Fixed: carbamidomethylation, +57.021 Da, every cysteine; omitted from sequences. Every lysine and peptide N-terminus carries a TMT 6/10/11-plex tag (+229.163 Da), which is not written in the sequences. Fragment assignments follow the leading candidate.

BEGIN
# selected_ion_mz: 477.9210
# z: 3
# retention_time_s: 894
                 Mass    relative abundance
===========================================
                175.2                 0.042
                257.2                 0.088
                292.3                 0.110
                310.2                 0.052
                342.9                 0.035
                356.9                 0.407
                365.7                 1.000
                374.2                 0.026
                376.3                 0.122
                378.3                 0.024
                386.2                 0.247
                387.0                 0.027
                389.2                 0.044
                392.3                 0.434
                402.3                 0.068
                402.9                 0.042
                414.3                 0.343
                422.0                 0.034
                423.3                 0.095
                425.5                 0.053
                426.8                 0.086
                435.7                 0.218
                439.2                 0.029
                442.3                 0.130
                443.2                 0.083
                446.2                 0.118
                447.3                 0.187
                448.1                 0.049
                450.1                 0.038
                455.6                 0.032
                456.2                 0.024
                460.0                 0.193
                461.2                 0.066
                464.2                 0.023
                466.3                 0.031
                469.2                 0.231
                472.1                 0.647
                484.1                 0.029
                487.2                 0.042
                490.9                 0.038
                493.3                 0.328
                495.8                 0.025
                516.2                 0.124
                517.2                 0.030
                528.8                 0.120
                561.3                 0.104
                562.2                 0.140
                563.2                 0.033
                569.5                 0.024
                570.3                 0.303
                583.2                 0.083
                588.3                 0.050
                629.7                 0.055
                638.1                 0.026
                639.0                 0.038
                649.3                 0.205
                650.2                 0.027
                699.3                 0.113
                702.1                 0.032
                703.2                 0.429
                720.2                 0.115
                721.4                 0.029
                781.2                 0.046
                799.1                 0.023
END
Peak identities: 376.3 = y1 +K | 447.3 = y2 +A | 562.2 = y3 +D | 649.3 = y4 +S | 720.2 = y5 +A | 446.2 = b2 +SE | 583.2 = b3 +H | 292.3 = b3^2 | 356.9 = b4^2 +E | 392.3 = b5^2 +A | 435.7 = b6^2 +S | 493.3 = b7^2 +D | 528.8 = b8^2 +A | 426.8 = b6-H2O^2 | 472.1 = parent-H2O^3 | 448.1 = y2 M+1 | 563.2 = y3 M+1 | 650.2 = y4 M+1
Match: SEHEASDAK
Probability: 0.99
Chemical formula: C54[13C]8H100N14[15N]2O22 | Precursor mass error: +0.3 ppm | Explained intensity: 42% | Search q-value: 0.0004 | Protein match: Ubiquitin carboxyl-terminal hydrolase 8 (Usp8, Q80U87) | Precursor neutral mass: 1430.741 Da | Residues whose order the peaks leave open: S1-E2

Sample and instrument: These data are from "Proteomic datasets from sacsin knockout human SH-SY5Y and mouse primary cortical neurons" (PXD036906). The specimen is from Mus musculus. The protease here was trypsin. Fragmentation type: CID. The fragment scans are low resolution (about ±0.5 m/z).